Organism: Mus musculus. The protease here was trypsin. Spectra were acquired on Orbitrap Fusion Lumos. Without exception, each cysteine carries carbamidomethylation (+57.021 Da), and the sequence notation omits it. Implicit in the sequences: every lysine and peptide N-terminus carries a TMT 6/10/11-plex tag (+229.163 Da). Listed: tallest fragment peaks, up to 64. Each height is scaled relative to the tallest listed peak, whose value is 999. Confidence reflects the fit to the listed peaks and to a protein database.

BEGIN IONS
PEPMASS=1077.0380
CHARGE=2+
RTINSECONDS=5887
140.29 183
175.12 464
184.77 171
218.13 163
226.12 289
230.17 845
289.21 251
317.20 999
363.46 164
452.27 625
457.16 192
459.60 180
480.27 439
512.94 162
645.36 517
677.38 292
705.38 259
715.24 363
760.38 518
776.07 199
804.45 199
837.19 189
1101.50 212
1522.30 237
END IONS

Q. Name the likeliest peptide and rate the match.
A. SYPQVTFPEDDEEIVR
Confidence: 99%

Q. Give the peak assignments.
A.
ion	m/z
y(1)+	175.12
y(5)+	645.36
y(6)+	760.38
y(9)+	1101.50
b(1)+	317.20
b(2)+	480.27
b(4)+	705.38
b(5)+	804.45
a(1)+	289.21
a(2)+	452.27
a(4)+	677.38
internal PQ	226.12
internal PEDD	457.16
internal PEDDEE	715.24
cleaved tag	230.17

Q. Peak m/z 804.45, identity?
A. For m/z 804.45, the assignment is b(5)+: the first 5 residues (SYPQV), charge 1+.

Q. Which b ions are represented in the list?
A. b1, b2, b4 and b5.